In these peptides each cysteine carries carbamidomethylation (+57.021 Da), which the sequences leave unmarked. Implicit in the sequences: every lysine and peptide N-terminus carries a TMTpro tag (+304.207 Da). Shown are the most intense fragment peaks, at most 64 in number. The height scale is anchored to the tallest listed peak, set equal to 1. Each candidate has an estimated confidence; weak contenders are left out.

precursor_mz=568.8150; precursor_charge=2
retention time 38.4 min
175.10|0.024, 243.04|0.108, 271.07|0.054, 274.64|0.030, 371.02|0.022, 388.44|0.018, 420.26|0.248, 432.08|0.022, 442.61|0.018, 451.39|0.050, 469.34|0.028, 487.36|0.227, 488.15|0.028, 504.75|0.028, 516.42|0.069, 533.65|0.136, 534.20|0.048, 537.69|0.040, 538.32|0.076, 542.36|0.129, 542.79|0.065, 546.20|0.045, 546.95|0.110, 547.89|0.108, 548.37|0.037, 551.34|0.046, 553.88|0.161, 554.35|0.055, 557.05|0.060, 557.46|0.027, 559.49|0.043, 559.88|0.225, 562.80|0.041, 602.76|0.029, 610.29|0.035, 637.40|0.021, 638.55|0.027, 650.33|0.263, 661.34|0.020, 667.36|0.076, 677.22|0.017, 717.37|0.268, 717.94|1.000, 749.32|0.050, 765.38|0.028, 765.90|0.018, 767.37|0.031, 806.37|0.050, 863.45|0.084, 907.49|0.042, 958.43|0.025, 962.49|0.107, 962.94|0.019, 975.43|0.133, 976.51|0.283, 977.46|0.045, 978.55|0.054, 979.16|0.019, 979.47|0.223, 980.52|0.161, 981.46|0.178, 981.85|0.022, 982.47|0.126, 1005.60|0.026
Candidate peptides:
  DTEVGGVR: 99%
Modifications: only the fixed ones | Formula: C41[13C]7H82N12[15N]2O17 | Calculated monoisotopic mass: 1135.6158 Da | Explained intensity: 27% | Backbone bonds with an ion: 6 of 7 | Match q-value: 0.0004 | Source protein: Putative cytochrome P450 hydroxylase (KY5_0655c, A0A291Q2C3) | Position in protein: 297-304 | Residues the ladder does not order: T2-E3
Fragment ions:
175.10|0.024 <y1>, 243.04|0.108 <?>, 271.07|0.054 <?>, 274.64|0.030 <?>, 371.02|0.022 <?>, 388.44|0.018 <?>, 420.26|0.248 <b1>, 432.08|0.022 <?>, 442.61|0.018 <?>, 451.39|0.050 <?>, 469.34|0.028 <y5-H2O>, 487.36|0.227 <y5>, 488.15|0.028 <?>, 504.75|0.028 <?>, 516.42|0.069 <?>, 533.65|0.136 <?>, 534.20|0.048 <?>, 537.69|0.040 <?>, 538.32|0.076 <?>, 542.36|0.129 <?>, 542.79|0.065 <?>, 546.20|0.045 <?>, 546.95|0.110 <?>, 547.89|0.108 <?>, 548.37|0.037 <?>, 551.34|0.046 <?>, 553.88|0.161 <?>, 554.35|0.055 <?>, 557.05|0.060 <?>, 557.46|0.027 <?>, 559.49|0.043 <?>, 559.88|0.225 <precursor-H2O++>, 562.80|0.041 <?>, 602.76|0.029 <?>, 610.29|0.035 <?>, 637.40|0.021 <?>, 638.55|0.027 <?>, 650.33|0.263 <b3>, 661.34|0.020 <?>, 667.36|0.076 <?>, 677.22|0.017 <?>, 717.37|0.268 <y7>, 717.94|1.000 <?>, 749.32|0.050 <b4>, 765.38|0.028 <?>, 765.90|0.018 <?>, 767.37|0.031 <?>, 806.37|0.050 <b5>, 863.45|0.084 <b6>, 907.49|0.042 <?>, 958.43|0.025 <?>, 962.49|0.107 <b7>, 962.94|0.019 <?>, 975.43|0.133 <?>, 976.51|0.283 <?>, 977.46|0.045 <?>, 978.55|0.054 <?>, 979.16|0.019 <?>, 979.47|0.223 <?>, 980.52|0.161 <?>, 981.46|0.178 <?>, 981.85|0.022 <?>, 982.47|0.126 <?>, 1005.60|0.026 <?>

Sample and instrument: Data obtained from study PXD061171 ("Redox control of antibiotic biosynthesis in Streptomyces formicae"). The sample comes from Streptomyces formicae. Experimental condition: material: whole-cell biomass; medium: SFM agar; time: 5 days growth. Digested with trypsin. The measurements used Orbitrap Eclipse as the mass spectrometer and CID for fragmentation. Fragments were measured at unit resolution, so match them within 0.5 m/z.